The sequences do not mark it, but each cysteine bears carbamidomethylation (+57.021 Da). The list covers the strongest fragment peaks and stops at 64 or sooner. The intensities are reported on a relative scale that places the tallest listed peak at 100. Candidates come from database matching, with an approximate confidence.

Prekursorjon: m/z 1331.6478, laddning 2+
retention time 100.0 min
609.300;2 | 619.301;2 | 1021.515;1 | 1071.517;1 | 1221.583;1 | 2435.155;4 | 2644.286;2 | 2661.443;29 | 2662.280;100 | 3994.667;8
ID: NIFFSPFSVSMALSELCLGAGGETK, probability 0.60
Observed mass: 2661.281 Da
Ions assigned:
b5 609.300
y7 619.301
b9-H2O 1021.515
y12 1221.583
y23 2435.155
parent 2662.280

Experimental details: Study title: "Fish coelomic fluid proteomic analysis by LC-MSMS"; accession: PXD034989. The enzyme used for digestion was trypsin. Acquisition was done on timsTOF Pro.